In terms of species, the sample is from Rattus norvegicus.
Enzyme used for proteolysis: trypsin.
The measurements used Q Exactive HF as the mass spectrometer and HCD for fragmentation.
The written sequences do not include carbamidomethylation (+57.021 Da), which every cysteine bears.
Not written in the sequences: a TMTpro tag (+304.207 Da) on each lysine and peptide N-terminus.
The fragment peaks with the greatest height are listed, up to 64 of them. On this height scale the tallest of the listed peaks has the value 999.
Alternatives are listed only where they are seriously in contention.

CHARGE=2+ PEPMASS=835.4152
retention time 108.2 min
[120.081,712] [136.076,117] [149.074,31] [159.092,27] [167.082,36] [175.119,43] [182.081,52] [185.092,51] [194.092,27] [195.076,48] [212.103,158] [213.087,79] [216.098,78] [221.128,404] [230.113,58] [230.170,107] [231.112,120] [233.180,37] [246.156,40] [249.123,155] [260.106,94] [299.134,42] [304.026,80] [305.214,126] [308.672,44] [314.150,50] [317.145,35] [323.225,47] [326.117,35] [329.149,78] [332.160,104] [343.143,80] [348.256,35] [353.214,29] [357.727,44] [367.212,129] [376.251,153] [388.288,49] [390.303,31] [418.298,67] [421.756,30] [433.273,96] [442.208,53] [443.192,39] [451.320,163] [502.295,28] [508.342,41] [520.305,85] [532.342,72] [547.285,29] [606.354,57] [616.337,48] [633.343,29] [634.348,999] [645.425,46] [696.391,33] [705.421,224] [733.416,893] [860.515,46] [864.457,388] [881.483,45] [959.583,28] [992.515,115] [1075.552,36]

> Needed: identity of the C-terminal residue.
Y = tyrosine.

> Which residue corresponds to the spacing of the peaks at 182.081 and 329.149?
Subtraction gives 147.068, which matches the residue mass of phenylalanine (F) (147.068).

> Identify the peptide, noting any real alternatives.
AGSNVMQTFTFY
Posterior probability: 99%

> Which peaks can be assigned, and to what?
182.081 (y1), 329.149 (y2), 376.251 (b1), 433.273 (b2), 520.305 (b3), 634.348 (b4), 733.416 (b5), 864.457 (b6), 992.515 (b7), 502.295 (b3-H2O), 616.337 (b4-H2O), 1075.552 (b8-H2O), 348.256 (a1), 606.354 (a4), 705.421 (a5), 212.103 (QT-H2O internal), 221.128 (TF-CO internal), 230.113 (QT internal), 231.112 (TF-H2O internal), 249.123 (TF internal), 260.106 (MQ internal), 120.081 (imm(F)), 136.076 (imm(Y)), 305.214 (tag ion)

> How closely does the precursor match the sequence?
Calc. m/z 835.4144, error +1.0 ppm.

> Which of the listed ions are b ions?
b1, b2, b3, b4, b5, b6 and b7.

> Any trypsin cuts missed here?
Count: 0.

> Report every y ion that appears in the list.
y1 and y2.